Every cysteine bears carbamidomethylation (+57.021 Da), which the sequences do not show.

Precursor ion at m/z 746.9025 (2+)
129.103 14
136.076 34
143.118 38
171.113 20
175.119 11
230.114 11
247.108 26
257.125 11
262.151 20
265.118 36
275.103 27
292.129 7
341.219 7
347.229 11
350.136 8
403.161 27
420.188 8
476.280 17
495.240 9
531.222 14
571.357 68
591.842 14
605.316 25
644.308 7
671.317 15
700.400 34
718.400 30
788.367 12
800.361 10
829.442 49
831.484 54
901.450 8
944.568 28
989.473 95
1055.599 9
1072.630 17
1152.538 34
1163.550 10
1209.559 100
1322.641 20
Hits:
1) EYQQILIEESIK (99%)
PTMs: none; Theoretical neutral mass: 1491.7821 Da; Mass error: +5.6 ppm; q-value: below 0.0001
Fragment matches: 347.229 is y(3); 605.316 is y(5); 718.400 is y(6); 831.484 is y(7); 944.568 is y(8); 1072.630 is y(9); 129.103 is y(1)-H2O; 1055.599 is y(9)-NH3; 591.842 is y(10)-H2O^2+; 275.103 is b(2)-H2O; 403.161 is b(3)-H2O; 531.222 is b(4)-H2O; 644.308 is b(5)-H2O; 265.118 is a(2); 420.188 is internal-YQQ; 136.076 is imm. Y
Probable co-eluting peptide: GILGYCEEPLVSR (2+, m/z 746.87): 171.113 is b(2); 175.119 is y(1); 262.151 is y(2); 341.219 is b(4); 571.357 is y(5); 700.400 is y(6); 829.442 is y(7); 989.473 is y(8); 1152.538 is y(9); 1209.559 is y(10); 1322.641 is y(11)

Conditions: Source organism: Moorella thermoacetica ATCC 39073. Conditions of this sample: strain: ATCC 39073. The protease used was trypsin. Run on Orbitrap Fusion Lumos, fragmented with HCD.